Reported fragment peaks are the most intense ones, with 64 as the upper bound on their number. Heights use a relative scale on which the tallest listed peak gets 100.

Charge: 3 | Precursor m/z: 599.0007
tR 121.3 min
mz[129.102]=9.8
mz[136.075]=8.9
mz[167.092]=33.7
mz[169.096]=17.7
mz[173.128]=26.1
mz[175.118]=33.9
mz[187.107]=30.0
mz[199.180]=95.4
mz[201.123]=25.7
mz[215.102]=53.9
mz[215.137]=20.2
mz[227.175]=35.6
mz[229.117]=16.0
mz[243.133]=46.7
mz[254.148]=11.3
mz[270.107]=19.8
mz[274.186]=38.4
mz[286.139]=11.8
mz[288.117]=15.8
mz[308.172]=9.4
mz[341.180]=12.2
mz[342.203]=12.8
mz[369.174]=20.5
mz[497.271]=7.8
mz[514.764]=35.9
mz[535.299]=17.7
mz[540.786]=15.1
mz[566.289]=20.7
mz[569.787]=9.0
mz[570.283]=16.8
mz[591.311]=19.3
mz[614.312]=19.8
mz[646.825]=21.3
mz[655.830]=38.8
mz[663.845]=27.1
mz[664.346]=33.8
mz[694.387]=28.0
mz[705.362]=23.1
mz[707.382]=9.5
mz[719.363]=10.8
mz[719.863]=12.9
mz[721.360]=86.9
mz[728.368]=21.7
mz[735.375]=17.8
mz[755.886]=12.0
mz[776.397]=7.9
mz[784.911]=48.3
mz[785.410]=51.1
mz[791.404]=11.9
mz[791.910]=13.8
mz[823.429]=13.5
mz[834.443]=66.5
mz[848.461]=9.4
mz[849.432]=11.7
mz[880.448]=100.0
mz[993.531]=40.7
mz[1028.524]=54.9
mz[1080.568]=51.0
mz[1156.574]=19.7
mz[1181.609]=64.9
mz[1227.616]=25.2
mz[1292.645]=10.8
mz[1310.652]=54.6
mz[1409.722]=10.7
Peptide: LILEVAQH(cam)LGENFVR
Estimated confidence: 90%
Could also be: -
Modifications: carbamidomethylation on H8
Share of listed intensity explained: 51%
Bond coverage: 11 of 14
Order taken from the database: G10-E11, N12-F13
Matched peaks:
y1: 175.12
a2: 199.18
internal EV-CO: 201.12
internal LE-CO: 215.14
b2: 227.18
internal EV: 229.12
internal LE: 243.13
y2: 274.19
internal H(cam)L: 308.17
internal LEV: 342.20
y8++: 514.76
y4: 535.30
y9-H2O++: 569.79
y9-NH3++: 570.28
y10++: 614.31
y11++: 663.85
y11++ 13C: 664.35
y12-H2O++: 719.36
y12-H2O++ 13C: 719.86
y6: 721.36
y12++: 728.37
y13-NH3++: 776.40
y13++: 784.91
y13++ 13C: 785.41
y7: 834.44
y8: 1028.52
y9: 1156.57
y10: 1227.62

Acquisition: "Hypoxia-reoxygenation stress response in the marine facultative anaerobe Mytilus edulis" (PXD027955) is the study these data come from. Source organism: Mytilus edulis. Sample details: material: digestive gland mitochondria; extract: phosphoprotein enrichment; treatment: hypoxia-reoxygenation (10 min anoxia, 15 min reoxygenation). The digestion used trypsin. MS used: Q Exactive.